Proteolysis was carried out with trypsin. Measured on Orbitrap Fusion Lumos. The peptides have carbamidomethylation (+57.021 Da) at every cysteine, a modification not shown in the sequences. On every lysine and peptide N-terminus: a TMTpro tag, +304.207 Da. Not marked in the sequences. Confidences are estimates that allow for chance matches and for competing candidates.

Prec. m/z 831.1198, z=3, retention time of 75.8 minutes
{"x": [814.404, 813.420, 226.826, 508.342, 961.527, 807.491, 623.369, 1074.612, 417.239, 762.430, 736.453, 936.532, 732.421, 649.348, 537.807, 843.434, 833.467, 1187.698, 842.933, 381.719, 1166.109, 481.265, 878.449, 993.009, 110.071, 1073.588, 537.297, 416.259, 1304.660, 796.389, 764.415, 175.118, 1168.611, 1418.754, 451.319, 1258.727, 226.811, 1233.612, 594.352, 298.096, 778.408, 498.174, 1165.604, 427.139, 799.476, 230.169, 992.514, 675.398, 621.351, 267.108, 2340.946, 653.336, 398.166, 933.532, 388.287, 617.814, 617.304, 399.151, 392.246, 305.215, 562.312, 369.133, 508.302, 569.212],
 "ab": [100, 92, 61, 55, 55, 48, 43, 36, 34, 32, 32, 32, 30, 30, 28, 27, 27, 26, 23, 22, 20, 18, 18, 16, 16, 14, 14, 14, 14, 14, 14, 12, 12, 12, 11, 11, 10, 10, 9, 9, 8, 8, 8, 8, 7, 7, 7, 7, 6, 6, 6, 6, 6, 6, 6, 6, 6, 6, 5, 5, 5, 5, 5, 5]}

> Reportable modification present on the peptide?
The answer is no.

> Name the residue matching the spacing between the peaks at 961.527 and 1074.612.
The distance between the peaks is 113.085, which fits the residue mass of leucine or isoleucine (L/I), 113.084.

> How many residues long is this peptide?
It contains 17 residues.

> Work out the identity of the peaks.
508.342: y2
961.527: b6
807.491: y5
623.369: y3
1074.612: b7
762.430: b4
736.453: y4
936.532: y6
649.348: b3
843.434: b12++ M+1
833.467: b5
1187.698: b8
842.933: b12++
878.449: b13++
993.009: b15++ M+1
110.071: imm(H)
1073.588: y7
537.297: y7++
1304.660: y9
1418.754: b10
451.319: y1
1258.727: b9
1233.612: y8
298.096: internal CH
778.408: b11++
498.174: internal ACHE
427.139: internal CHE
992.514: b15++
621.351: a3
267.108: internal HE
933.532: a6
392.246: b1
305.215: whole tag
369.133: internal ACH

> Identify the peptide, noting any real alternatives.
{"SQELAQIIACHEALDGK": 0.99}

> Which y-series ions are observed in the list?
y1, y2, y3, y4, y5, y6, y7, y8 and y9.

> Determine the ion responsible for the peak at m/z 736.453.
You are looking at y4 at m/z 736.453, which corresponds to the last 4 residues (LDGK), charge 1+.